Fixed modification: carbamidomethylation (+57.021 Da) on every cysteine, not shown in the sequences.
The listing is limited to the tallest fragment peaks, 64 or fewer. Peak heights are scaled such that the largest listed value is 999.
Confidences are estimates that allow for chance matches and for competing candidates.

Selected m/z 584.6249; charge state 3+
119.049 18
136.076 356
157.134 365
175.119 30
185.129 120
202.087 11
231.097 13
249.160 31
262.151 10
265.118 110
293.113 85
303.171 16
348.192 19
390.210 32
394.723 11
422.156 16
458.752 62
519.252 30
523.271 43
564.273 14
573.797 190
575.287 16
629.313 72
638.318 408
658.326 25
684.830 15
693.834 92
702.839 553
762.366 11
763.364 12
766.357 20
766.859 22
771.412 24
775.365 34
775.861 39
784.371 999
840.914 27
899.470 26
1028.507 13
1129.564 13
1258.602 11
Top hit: ALYEETEQLREQSR
Chance of being right: 0.99
Close rivals: none close
PTMs: none; Precursor mass error: +2.4 ppm; From protein: EF-hand calcium-binding domain-containing protein 4A (CRACR2B, Q8N4Y2); Position in protein: 213-226; Taxon: Homo sapiens
Fragment annotation: 136.076 immonium Y; 157.134 a2; 175.119 y1; 185.129 b2; 231.097 int(ET); 262.151 y2; 265.118 int(YE-CO); 293.113 int(YE); 348.192 b3; 390.210 y3; 394.723 y6++; 422.156 int(YEE); 458.752 y7++; 519.252 y4; 523.271 y8++; 573.797 y9++; 629.313 y10-H2O++; 638.318 y10++; 658.326 y5-NH3; 693.834 y11-H2O++; 702.839 y11++; 771.412 y6-NH3; 775.365 y12-H2O++; 775.861 y12-NH3++; 784.371 y12++; 840.914 y13++; 899.470 y7-NH3; 1028.507 y8-NH3; 1129.564 y9-NH3; 1258.602 y10-NH3

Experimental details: The origin of the sample is Homo sapiens. Digest: trypsin. Fragmented by HCD.